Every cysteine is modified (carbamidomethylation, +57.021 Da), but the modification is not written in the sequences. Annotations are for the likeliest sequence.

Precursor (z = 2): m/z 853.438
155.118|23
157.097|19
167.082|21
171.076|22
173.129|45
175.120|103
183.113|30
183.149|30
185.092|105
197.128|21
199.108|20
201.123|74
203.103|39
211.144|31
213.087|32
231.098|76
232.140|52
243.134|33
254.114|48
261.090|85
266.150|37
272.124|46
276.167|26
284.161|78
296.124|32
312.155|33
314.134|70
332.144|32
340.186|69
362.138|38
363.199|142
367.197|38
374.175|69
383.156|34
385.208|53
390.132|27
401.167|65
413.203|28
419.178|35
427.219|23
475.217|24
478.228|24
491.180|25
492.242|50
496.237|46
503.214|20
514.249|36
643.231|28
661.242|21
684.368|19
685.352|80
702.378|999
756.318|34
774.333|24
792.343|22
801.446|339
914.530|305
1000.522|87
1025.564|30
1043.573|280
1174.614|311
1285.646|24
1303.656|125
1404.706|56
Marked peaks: y(6) at 702.38, y(7) at 801.45, y(10) at 1174.61, y(8) at 914.53, y(9) at 1043.57, y(3) at 363.20, y(11) at 1303.66, int(TT-H2O) at 185.09, y(1) at 175.12, int(EM) at 261.09, y(6)-NH3 at 685.35, b(3)-H2O at 284.16, int(TE) at 231.10, b(2) at 201.12, int(TTE-H2O) at 314.13, int(MEL) at 374.18, int(PIE) at 340.19, y(12) at 1404.71, b(4)-H2O at 385.21, y(4) at 492.24, a(2) at 173.13, int(TT) at 203.10, int(TEM) at 362.14, b(5)-H2O at 514.25, int(STTE) at 419.18, int(EL) at 243.13, int(TE-H2O) at 213.09, int(TTE) at 332.14, int(PI) at 211.14, y(9)-H2O at 1025.56, b(2)-H2O at 183.11, int(PI-CO) at 183.15, int(EME) at 390.13, y(2) at 276.17, int(TEME) at 491.18, y(11)-H2O at 1285.65, b(7)-H2O at 774.33, y(4)-NH3 at 475.22, int(PIES) at 427.22, b(7) at 792.34, int(VP) at 197.13, int(EMEL) at 503.21, y(6)-H2O at 684.37
Peptide candidates: {"LSTTEMELVPIESTR": "very strong, 99%"}
Elemental formula: C72H124N18O27S; Share of listed intensity explained: 85%; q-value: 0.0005; Observed mass: 1704.861 Da

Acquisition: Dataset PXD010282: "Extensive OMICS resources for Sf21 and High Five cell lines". The study's record names Spodoptera frugiperda and Trichoplusia ni. Sample conditions: strain: Sf21; material: cells; extract: tryptic peptides, high pH reversed-phase prefractionated; method: MaxQuant Andromeda peak list, HCD FTMS. Digested with trypsin. These are deconvoluted peaks, so an ion of higher charge, the precursor included, can appear at its 1+ m/z.